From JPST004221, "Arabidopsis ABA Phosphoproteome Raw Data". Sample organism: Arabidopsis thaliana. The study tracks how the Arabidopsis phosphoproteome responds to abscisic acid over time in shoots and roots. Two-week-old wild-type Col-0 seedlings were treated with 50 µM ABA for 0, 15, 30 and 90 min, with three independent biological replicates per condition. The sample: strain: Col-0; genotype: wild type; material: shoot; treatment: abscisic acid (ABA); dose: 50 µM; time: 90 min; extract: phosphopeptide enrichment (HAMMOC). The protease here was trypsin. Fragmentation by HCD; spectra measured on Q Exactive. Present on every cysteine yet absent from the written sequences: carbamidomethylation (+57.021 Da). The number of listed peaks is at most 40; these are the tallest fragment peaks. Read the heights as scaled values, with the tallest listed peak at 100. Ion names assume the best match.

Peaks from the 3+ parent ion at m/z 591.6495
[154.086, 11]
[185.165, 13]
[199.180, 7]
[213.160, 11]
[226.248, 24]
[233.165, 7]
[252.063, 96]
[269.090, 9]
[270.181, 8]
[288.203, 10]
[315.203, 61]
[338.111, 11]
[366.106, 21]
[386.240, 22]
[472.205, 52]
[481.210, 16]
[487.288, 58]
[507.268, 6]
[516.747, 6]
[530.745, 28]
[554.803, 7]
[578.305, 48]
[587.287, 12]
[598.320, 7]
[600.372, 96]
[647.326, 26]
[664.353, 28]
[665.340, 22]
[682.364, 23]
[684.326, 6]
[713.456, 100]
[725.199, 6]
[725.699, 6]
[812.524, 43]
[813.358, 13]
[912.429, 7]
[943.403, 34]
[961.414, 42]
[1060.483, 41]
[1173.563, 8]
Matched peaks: no ion series assigned
Peptide call: LRNENNCLIDKLNR at M+1, very weak, 30%; else LFLLKS(+79.97)T(+79.97)PLDKLPK, very weak, 30%
More than one sequence is compatible with the scan.